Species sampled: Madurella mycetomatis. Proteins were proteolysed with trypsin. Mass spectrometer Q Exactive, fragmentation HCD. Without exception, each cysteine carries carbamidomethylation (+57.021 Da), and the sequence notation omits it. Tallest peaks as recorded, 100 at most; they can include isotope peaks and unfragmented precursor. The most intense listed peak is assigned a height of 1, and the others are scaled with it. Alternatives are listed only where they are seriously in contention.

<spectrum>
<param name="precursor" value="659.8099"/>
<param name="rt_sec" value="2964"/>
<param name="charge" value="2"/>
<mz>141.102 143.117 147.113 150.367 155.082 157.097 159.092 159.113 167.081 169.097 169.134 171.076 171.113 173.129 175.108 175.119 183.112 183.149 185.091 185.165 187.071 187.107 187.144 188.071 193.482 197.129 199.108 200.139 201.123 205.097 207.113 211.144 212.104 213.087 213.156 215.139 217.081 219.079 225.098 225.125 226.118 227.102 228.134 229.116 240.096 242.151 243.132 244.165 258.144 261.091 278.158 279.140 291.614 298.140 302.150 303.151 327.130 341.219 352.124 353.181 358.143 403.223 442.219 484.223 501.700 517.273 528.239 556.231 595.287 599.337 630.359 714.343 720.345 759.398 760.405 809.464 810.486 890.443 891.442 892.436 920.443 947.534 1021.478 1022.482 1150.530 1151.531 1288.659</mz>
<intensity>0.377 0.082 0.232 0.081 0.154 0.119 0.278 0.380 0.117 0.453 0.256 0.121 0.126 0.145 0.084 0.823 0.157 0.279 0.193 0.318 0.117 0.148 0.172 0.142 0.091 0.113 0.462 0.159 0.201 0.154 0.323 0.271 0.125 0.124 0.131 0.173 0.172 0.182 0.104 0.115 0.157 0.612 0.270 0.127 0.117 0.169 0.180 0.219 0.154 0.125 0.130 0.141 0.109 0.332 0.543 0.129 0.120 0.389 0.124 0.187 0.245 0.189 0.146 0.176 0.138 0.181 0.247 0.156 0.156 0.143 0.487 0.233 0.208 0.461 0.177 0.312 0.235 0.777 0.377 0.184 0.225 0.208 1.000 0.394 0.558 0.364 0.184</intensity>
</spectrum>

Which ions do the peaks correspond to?
141.102 → a2
169.097 → b2
175.119 → y1
298.140 → b3
341.219 → internal LNL
358.143 → internal PEM
517.273 → y4
630.359 → y5
759.398 → y6
760.405 → y6 isotope
890.443 → y7
891.442 → y7 isotope
1021.478 → y8
1022.482 → y8 isotope
1150.530 → y9
1151.531 → y9 isotope

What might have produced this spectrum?
APEMMELNLDR
Est. probability: 0.99

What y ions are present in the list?
y1, y4, y5, y6, y7, y8 and y9.

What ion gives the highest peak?
The signal at m/z 1021.478 corresponds to y8, namely the last 8 residues (MMELNLDR), charge 1+.

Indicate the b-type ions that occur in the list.
b2 and b3.